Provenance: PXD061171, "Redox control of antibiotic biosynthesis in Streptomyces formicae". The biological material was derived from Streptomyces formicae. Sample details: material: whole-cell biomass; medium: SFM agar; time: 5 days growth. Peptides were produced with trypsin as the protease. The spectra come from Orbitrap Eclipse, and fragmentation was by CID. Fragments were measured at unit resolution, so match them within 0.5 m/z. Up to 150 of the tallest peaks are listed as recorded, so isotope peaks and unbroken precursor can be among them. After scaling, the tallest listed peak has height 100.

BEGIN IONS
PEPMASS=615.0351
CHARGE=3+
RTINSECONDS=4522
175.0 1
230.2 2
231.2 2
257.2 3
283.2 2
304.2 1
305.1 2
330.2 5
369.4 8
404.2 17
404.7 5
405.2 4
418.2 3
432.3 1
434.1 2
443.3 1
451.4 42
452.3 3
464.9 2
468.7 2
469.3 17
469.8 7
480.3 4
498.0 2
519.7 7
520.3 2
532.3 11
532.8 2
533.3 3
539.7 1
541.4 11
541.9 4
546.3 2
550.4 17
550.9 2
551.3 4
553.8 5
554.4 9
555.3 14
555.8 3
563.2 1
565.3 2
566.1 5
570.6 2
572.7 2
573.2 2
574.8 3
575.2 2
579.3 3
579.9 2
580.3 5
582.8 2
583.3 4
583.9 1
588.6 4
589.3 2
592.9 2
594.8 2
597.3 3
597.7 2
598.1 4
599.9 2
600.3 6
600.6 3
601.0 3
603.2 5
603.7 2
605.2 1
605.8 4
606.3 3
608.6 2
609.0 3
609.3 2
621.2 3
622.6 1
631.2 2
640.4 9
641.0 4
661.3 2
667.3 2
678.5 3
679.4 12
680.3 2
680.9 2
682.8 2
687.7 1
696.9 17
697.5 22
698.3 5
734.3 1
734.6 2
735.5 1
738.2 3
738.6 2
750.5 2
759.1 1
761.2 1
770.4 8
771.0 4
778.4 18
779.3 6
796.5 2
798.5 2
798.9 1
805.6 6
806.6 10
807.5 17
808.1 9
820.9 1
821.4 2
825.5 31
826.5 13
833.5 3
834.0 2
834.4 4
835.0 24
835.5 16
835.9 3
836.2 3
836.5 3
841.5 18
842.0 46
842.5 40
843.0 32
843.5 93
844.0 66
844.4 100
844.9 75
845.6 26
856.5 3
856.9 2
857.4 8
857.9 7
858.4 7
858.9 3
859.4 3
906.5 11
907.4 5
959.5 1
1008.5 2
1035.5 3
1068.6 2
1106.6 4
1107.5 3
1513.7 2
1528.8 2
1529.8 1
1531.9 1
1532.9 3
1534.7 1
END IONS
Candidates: {"[TMTpro]-K[TMTpro]AETALGLFER": "very high, 99%"}
Modified residues: a TMTpro tag on the N-terminus and a TMTpro tag on K1 | Chemical formula: C71[13C]14H141N17[15N]4O23 | Calculated monoisotopic mass: 1842.0860 Da | Cleavages seen: 10 of 10 | Precursor neutral mass: 1842.083 Da | Stretches of unproven order: none
Fragment matches: b1^2 at 369.4, y3 at 451.4, y3 13C at 452.3, b3^2 at 469.3, y10^2 at 553.8, b5^2 at 555.3, y5 at 621.2, b7^2 at 640.4, b8^2 at 696.9, b9^2 at 770.4, y7 at 805.6, b10^2 at 835.0, y8 at 906.5, y8 13C at 907.4, y9 at 1035.5, y10 at 1106.6, y10 13C at 1107.5